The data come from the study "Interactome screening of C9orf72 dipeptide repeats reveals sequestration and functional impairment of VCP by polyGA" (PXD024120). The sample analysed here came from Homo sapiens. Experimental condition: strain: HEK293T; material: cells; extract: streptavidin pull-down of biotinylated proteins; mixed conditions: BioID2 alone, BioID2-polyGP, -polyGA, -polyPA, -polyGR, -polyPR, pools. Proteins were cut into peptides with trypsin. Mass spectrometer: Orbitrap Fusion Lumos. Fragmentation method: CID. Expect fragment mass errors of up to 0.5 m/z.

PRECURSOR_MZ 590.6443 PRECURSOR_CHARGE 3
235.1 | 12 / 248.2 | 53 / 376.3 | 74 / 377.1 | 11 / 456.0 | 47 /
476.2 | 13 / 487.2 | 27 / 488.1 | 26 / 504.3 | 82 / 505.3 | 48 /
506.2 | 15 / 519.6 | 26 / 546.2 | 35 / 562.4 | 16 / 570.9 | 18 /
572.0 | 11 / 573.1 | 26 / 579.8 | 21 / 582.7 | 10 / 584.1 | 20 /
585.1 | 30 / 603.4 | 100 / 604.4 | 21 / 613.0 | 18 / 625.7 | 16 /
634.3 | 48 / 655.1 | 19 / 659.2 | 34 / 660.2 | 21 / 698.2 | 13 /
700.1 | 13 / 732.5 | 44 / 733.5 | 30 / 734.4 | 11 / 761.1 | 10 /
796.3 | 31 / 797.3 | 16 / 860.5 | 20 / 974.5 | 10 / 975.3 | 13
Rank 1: RMEELHNQEVQK(tmt) (confidence 0.99)
Mods: a TMT 6/10/11-plex tag on K12
Formula: C71[13C]4H125N22[15N]O24S
Calculated mass: 1768.9093 Da
Explained intensity: 56%
Backbone bonds with an ion: 8 of 11
Protein: Non-POU domain-containing octamer-binding protein (NONO, Q15233)
Residues: 325-336
Measured neutral mass: 1768.911 Da
Order not shown by the fragments: R1-E4
Peak assignments: 376.3 (y1+); 456.0 (b7++); 487.2 (y2-NH3+); 504.3 (y2+); 519.6 (b8++); 546.2 (b4+); 584.1 (b9++); 603.4 (y3+); 604.4 (y3+ isotope); 613.0 (y8++); 659.2 (b5+); 698.2 (b11++); 732.5 (y4+); 796.3 (b6+); 797.3 (b6+ isotope); 860.5 (y5+); 974.5 (y6+)